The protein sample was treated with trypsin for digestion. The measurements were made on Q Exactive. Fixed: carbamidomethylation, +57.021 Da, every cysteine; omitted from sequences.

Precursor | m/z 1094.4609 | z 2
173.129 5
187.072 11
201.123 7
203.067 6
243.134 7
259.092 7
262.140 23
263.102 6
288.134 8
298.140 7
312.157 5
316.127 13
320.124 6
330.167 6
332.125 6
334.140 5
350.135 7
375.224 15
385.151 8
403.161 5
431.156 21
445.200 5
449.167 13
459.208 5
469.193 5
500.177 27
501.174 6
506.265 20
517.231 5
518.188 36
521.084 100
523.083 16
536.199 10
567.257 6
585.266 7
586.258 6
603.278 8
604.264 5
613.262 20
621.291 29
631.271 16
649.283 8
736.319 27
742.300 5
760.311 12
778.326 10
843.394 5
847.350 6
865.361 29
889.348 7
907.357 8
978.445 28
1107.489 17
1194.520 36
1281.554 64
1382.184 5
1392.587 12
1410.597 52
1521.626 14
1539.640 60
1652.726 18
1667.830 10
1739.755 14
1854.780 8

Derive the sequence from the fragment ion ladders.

Precursor m/z = 1094.4609, charge = 2+, neutral mass = 2186.907 Da.

y ladder from the C-terminus, baseline water + proton = 19.018:
y2 262.140: +243.122 = a gap, perhaps D + K, or R + S
y3 375.224: +113.084 = L/I
y4 506.265: +131.041 = M
y5 621.291: +115.026 = D
y6 736.319: +115.028 = D
y7 865.361: +129.042 = E
y8 978.445: +113.084 = L/I
y9 1107.489: +129.044 = E
y10 1194.520: +87.031 = S
y11 1281.554: +87.034 = S
y12 1410.597: +129.043 = E
y13 1539.640: +129.043 = E
y14 1652.726: +113.086 = L/I
y15 1739.755: +87.029 = S
y16 1854.780: +115.025 = D
Delta (MH+ - last y): 333.13 = a gap, perhaps F + W, or M(+15.99) + W

b fragments, read from the N-terminus, starting with one proton (1.007):
b? 187.072: +186.065 = a gap, perhaps W, or A + D, or E + G
b? 334.140: +147.068 = F
b? 449.167: +115.027 = D
b? 536.199: +87.032 = S
b? 649.283: +113.084 = L/I
b? 778.326: +129.043 = E

Sequence with mass gaps: [186.065]FDSLEESSELEDDML[243.122]. Mass does not tell L from I, so L stands for either.

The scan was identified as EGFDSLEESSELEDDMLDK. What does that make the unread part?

186.065: EG, 186.064 by calculation
243.122: DK, 243.122 by calculation
The peptide's calculated mass is 2186.905 Da.

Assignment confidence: 0.99
Identified fragments: 173.13 is internal-SL-CO; 187.07 is b2; 201.12 is internal-SL; 203.07 is internal-DS; 243.13 is internal-LE; 259.09 is internal-EE; 262.14 is y2; 263.10 is internal-FD; 312.16 is internal-SLE-H2O; 316.13 is b3-H2O; 320.12 is internal-GFD; 330.17 is internal-SLE; 332.13 is internal-FDS-H2O; 334.14 is b3; 350.14 is internal-FDS; 375.22 is y3; 431.16 is b4-H2O; 445.20 is internal-DSLE; 449.17 is b4; 459.21 is internal-SLEE; 506.27 is y4; 518.19 is b5-H2O; 536.20 is b5; 603.28 is y5-H2O; 604.26 is y5-NH3; 621.29 is y5; 631.27 is b6-H2O; 649.28 is b6; 736.32 is y6; 760.31 is b7-H2O; 778.33 is b7; 847.35 is y7-H2O; 865.36 is y7; 978.45 is y8; 1107.49 is y9; 1194.52 is y10; 1281.55 is y11; 1392.59 is y12-H2O; 1410.60 is y12; 1521.63 is y13-H2O; 1539.64 is y13; 1652.73 is y14; 1739.76 is y15; 1854.78 is y16